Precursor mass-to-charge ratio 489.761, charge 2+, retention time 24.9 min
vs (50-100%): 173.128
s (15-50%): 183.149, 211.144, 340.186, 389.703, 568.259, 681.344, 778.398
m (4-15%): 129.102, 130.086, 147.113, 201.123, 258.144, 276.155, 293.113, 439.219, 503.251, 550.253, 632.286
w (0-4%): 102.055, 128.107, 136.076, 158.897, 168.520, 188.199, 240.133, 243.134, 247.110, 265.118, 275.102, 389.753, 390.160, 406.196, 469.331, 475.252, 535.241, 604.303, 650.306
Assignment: SLPLEYEK, 0.99
PTMs: none | Monoisotopic mass: 977.5070 Da | Explained intensity: 93% | Bonds covered: 6 of 7 | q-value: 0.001 | Species: Salmo salar
Fragment ions: {"y1": 147.113, "y2": 276.155, "y3": 439.219, "y4": 568.259, "y5": 681.344, "y6": 778.398, "y6 2+": 389.703, "b2": 201.123, "y1-H2O": 129.102, "y1-NH3": 130.086, "y2-H2O": 258.144, "y4-H2O": 550.253, "a2": 173.128, "int(LP-CO)": 183.149, "int(LP)": 211.144, "int(LE)": 243.134, "int(EY-CO)": 265.118, "int(EY-H2O)": 275.102, "int(EY)": 293.113, "int(PLE)": 340.186, "int(LEY)": 406.196, "int(PLEY)": 503.251, "int(LEYE)": 535.241, "imm(E)": 102.055, "imm(Y)": 136.076}

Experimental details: The sample originates from Salmo salar. Sample conditions: material: blood serum. Digested with trypsin. Instrument: Q Exactive (fragmentation by HCD).